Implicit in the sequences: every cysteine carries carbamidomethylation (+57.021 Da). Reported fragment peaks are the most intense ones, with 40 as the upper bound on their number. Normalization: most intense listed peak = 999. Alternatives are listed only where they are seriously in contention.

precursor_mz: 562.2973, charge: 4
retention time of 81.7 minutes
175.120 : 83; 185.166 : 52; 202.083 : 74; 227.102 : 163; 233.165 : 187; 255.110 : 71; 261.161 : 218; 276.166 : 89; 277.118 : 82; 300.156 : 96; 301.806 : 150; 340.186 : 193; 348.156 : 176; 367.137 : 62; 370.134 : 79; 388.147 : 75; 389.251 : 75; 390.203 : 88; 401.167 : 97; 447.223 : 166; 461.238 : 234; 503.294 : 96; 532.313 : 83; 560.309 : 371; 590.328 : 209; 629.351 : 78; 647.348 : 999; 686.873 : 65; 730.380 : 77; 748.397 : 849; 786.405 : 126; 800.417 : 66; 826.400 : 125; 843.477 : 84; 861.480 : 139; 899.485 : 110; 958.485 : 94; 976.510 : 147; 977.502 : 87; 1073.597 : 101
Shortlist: {"IFEAVPELVGGSADLTGSNLTR": "99%"}
PTMs: none; Formula: C98H160N26O34; Monoisotopic mass: 2245.1590 Da; Error: +0.5 ppm; Cleavages seen: 15 of 21; Source protein: Transketolase (SMACR_04018, A0A8S8ZPE7); Residues: 370-391; Species: Sordaria macrospora; Neutral mass: 2245.160 Da
Fragment matches: 175.12 (y1), 202.08 (int(SN)), 227.10 (int(PE)), 233.17 (a2), 261.16 (b2), 276.17 (y2), 277.12 (int(FE)), 300.16 (int(EAV)), 340.19 (int(PEL)), 348.16 (int(FEA)), 389.25 (y3), 390.20 (b3), 447.22 (int(FEAV)), 461.24 (b4), 503.29 (y4), 532.31 (a5), 560.31 (b5), 590.33 (y5), 647.35 (y6), 730.38 (y7-18), 748.40 (y7), 786.41 (b7), 843.48 (y8-18), 861.48 (y8), 899.49 (b8), 958.49 (y9-18), 976.51 (y9)

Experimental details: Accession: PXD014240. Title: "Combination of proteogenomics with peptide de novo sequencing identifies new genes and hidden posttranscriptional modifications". The sample comes from Sordaria macrospora. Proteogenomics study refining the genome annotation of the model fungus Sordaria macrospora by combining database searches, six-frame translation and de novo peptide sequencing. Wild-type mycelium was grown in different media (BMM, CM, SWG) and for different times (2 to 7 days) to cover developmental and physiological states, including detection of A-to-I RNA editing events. Experimental condition: strain: R19027 (wild type); genotype: wild type; genome: PRJNA391581; material: mycelium; time: 7 days; medium: BMM liquid medium; method: trypsin digestion, pH 8. Digestion was done with trypsin.